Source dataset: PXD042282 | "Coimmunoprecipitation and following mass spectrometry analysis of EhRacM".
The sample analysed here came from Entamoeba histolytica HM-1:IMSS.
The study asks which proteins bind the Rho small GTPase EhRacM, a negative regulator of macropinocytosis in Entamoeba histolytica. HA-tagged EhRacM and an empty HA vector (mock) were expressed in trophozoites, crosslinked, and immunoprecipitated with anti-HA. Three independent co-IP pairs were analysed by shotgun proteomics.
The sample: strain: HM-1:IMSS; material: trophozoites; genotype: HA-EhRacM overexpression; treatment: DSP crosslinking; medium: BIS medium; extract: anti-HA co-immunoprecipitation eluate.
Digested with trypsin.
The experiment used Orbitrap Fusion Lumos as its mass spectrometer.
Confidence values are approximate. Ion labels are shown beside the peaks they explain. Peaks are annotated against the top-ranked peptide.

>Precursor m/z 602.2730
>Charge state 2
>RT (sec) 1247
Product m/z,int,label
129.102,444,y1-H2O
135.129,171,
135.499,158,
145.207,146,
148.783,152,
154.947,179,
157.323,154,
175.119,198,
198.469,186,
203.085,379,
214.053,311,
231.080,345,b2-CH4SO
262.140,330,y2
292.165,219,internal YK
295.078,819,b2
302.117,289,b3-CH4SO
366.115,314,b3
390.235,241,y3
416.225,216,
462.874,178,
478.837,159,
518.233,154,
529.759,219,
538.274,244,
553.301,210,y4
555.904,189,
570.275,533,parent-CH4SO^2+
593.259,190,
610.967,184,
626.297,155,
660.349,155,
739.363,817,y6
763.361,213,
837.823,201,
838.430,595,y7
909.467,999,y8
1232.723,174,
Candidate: M[+15.9949]M[+15.9949]AVGEYKDK 99%
Modifications: oxidation on M1 and oxidation on M2
Formula: C50H82N12O18S2
Explained intensity: 57%
Bond coverage: 6 of 9
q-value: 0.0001
Protein: Adenylyl cyclase-associated protein (EHI_136150, C4M295)
Taxon: Entamoeba histolytica
Neutral mass: 1202.531 Da